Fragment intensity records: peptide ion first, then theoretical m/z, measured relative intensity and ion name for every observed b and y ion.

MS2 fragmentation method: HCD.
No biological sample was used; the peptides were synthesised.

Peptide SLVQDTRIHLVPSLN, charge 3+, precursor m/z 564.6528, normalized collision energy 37
* 525.788   999 <b9(2+)>
* 582.330   590 <b10(2+)>
* 133.061   426 <y1>
* 201.123   361 <b2>
* 631.864   334 <b11(2+)>
* 913.510   213 <b8>
* 1050.569   139 <b9>
* 1262.722   130 <b11>
* 1163.653   88 <b10>
* 800.426   60 <b7>
* 300.192   54 <b3>
* 400.717   43 <b7(2+)>
* 430.230   34 <y4>
* 723.907   29 <b13(2+)>
* 246.145   26 <y2>
* 680.391   20 <b12(2+)>
* 543.277   14 <b5>

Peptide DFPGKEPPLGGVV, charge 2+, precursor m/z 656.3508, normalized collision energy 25
* 525.303   999 <y11(2+)>
* 1049.599   94 <y11>
* 1095.547   65 <b11>
* 263.103   57 <b2>
* 638.387   55 <y7>
* 548.277   46 <b11(2+)>
* 597.811   39 <b12(2+)>
* 952.546   28 <y10>
* 674.314   25 <b6>
* 217.155   18 <y2>
* 981.504   17 <b9>
* 331.198   10 <y4>
* 118.086   8 <y1>
* 1038.526   7 <b10>
* 541.334   7 <y6>
* 598.837   7 <y12(2+)>
* 360.155   7 <b3>
* 519.766   6 <b10(2+)>
* 767.430   6 <y8>
* 895.525   5 <y9>
* 1194.615   5 <b12>
* 274.176   4 <y3>
* 545.272   4 <b5>
* 771.367   4 <b7>
* 491.256   2 <b9(2+)>
* 417.177   2 <b4>

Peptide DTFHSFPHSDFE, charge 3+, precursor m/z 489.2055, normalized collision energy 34
* 586.244   999 <b10(2+)>
* 148.060   713 <y1>
* 251.108   378 <b4(2+)>
* 528.730   180 <b9(2+)>
* 485.214   174 <b8(2+)>
* 217.082   171 <b2>
* 501.209   103 <b4>
* 588.241   77 <b5>
* 735.310   68 <b6>
* 832.362   50 <b7>
* 659.778   44 <b11(2+)>
* 551.733   28 <y9(2+)>
* 731.299   22 <y6>
* 295.129   20 <y2>
* 969.421   17 <b8>
* 483.204   13 <y8(2+)>
* 416.685   12 <b7(2+)>
* 368.158   8 <b6(2+)>
* 1171.480   8 <b10>
* 625.267   7 <y10(2+)>
* 965.400   7 <y8>
* 364.150   7 <b3>

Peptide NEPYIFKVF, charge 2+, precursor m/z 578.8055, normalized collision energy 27
* 457.263   999 <y7(2+)>
* 913.518   584 <y7>
* 166.086   562 <y1>
* 244.093   272 <b2>
* 653.402   179 <y5>
* 540.318   160 <y4>
* 816.465   112 <y6>
* 393.250   96 <y3>
* 991.525   90 <b8>
* 265.155   55 <y2>